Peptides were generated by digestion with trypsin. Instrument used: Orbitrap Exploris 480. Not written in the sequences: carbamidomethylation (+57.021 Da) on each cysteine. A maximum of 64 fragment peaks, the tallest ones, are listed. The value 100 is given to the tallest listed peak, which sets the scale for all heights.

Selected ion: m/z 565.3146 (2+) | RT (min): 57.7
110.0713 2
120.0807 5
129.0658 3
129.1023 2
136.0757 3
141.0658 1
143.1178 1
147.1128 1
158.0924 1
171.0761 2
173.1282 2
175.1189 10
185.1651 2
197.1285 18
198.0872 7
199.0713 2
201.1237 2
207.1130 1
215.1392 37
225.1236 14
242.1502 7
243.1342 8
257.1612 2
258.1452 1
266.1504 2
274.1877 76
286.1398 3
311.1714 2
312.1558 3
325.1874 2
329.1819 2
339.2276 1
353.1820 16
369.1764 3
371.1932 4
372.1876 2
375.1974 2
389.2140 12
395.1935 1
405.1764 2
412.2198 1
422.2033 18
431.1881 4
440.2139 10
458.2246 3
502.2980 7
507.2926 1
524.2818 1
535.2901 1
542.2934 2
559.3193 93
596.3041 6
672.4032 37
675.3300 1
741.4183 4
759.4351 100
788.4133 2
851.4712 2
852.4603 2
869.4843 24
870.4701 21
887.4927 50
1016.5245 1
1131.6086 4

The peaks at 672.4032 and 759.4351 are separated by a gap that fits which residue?
The two peaks differ by 87.0319; this matches serine (S), residue mass 87.0320.

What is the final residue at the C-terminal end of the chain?
Arginine, symbol R.

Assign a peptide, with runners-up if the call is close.
ELQSLGLDVR [0.99]

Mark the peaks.
  175.1189 y1
  274.1877 y2
  389.2140 y3
  502.2980 y4
  559.3193 y5
  672.4032 y6
  759.4351 y7
  887.4927 y8
  243.1342 b2
  371.1932 b3
  458.2246 b4
  741.4183 b7
  158.0924 y1-17
  257.1612 y2-17
  372.1876 y3-17
  542.2934 y5-17
  869.4843 y8-18
  870.4701 y8-17
  225.1236 b2-18
  353.1820 b3-18
  440.2139 b4-18
  215.1392 a2
  173.1282 internal SL-28
  201.1237 internal SL
  242.1502 internal LQ
  258.1452 internal SLG
  286.1398 internal GLD
  311.1714 internal LQS-18
  329.1819 internal LQS